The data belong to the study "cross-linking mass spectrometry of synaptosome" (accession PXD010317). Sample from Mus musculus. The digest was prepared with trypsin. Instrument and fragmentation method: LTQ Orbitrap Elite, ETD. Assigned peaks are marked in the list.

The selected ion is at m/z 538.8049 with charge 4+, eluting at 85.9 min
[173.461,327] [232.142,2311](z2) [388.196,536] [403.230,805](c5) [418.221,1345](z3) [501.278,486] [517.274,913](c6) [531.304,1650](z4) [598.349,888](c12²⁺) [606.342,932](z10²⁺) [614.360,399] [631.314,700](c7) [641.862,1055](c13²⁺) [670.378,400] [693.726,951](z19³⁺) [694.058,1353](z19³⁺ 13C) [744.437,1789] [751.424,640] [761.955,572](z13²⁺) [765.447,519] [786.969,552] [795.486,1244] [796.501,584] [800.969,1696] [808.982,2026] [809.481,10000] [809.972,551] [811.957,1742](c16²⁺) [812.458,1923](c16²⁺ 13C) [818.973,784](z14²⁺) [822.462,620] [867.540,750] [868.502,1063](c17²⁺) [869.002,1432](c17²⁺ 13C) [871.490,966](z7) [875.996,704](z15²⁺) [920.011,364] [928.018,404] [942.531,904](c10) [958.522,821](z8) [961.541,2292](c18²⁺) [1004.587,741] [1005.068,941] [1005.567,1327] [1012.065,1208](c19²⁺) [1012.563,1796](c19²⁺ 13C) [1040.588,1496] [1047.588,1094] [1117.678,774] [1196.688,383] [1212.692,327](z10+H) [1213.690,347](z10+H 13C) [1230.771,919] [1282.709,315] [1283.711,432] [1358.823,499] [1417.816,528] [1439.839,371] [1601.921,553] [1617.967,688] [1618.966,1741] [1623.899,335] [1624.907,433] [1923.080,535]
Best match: GAAVSNNIVVRPSRSPLWTK (prob. 0.99)
Calculated monoisotopic mass: 2151.1913 Da
Share of listed intensity explained: 44%
Bond coverage: 11 of 19
Organism: Mus musculus
Neutral mass: 2151.190 Da